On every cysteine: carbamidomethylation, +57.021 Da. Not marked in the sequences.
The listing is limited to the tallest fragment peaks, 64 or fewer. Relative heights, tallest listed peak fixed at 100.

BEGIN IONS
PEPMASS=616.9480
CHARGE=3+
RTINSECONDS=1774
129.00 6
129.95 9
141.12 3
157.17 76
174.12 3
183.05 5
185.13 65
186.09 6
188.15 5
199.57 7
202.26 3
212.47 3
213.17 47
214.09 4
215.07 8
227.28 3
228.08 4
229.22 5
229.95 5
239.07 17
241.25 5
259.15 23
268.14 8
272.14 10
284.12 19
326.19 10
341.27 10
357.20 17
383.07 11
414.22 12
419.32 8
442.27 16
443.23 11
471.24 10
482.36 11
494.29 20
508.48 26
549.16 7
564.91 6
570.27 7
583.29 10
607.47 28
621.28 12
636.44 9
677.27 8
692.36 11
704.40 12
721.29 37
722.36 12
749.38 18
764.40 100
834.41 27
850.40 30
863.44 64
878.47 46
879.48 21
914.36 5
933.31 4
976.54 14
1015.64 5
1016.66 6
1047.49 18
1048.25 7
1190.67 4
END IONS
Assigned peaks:
mz,ion
419.32,y3
721.29,y6
834.41,y7
272.14,b2
621.28,b5
692.36,b6
749.38,b7
878.47,b8
1015.64,b9
508.48,b9^2
157.17,y1-H2O
704.40,y6-NH3
570.27,y10-H2O^2
326.19,b3-NH3
722.36,y6 M+1
879.48,b8 M+1
Likeliest peptide: RDAMFAGEHINTSEDR
Confidence: confident
PTMs: none
Elemental formula: C75H117N25O28S
Monoisotopic mass: 1847.8221 Da
Precursor error: +0.1 ppm
Share of listed intensity explained: 33%
Species: Mycolicibacterium smegmatis
Neutral mass: 1847.822 Da
Order not shown by the fragments: R1-D2, A3-F5, N11-S13, E14-R16

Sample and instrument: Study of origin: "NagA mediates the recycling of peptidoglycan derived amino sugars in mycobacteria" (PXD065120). The sample was prepared from Mycolicibacterium smegmatis. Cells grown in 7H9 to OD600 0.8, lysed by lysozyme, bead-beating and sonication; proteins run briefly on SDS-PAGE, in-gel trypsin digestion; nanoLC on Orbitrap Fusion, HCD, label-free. Protein cleavage by trypsin. Data were collected on Orbitrap Fusion. Fragment tolerance: 0.5 m/z.